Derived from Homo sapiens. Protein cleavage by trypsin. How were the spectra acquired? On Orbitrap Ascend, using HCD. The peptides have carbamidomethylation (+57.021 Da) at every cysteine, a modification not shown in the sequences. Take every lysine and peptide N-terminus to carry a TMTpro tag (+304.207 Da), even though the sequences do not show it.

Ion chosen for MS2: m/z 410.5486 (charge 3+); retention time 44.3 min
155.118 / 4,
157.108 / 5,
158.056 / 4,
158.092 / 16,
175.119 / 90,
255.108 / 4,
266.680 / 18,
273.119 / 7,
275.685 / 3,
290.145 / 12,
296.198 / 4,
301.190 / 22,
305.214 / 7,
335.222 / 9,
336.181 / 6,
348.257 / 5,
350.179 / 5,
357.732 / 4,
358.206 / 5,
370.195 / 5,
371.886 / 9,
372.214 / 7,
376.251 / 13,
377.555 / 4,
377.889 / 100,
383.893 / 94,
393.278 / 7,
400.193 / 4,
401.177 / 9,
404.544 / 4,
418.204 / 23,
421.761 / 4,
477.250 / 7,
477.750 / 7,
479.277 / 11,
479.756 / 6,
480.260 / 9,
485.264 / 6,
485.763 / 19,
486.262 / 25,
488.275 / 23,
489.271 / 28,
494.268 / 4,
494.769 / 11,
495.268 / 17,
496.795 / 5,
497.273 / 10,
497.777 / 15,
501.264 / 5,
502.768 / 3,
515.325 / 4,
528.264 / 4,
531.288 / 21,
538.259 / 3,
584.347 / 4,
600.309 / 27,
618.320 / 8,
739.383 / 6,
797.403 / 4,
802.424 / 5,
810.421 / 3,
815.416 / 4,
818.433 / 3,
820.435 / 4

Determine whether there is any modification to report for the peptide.
Yes (phosphorylation on S3).

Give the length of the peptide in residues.
Peptide length = 7 residues.

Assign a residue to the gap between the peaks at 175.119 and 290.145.
It works out to 115.026, which fits aspartate (D) (residue mass 115.027).

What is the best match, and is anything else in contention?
{"ARS(+79.97)LQDR": "almost certain, 99%"}

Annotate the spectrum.
157.11 [y1-H2O], 158.09 [y1-NH3], 175.12 [y1], 266.68 [b2^2], 273.12 [y2-NH3], 290.15 [y2], 301.19 [b3-H3PO4^2], 305.21 [cleaved tag], 348.26 [a1], 350.18 [b3^2], 357.73 [b4-H3PO4^2], 376.25 [b1], 377.89 [precursor-H3PO4^3], 400.19 [y3-H2O], 401.18 [y3-NH3], 404.54 [precursor-H2O^3], 418.20 [y3], 421.76 [b5-H3PO4^2], 479.28 [b6-H3PO4^2], 515.33 [b2-NH3], 528.26 [b6^2], 531.29 [y4], 600.31 [y5-H3PO4]

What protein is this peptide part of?
Ubiquitin carboxyl-terminal hydrolase 54 (USP54, Q70EL1), residues 858 to 864.

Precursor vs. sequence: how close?
The theoretical value, m/z 410.5489, yields a relative error of -0.8 ppm.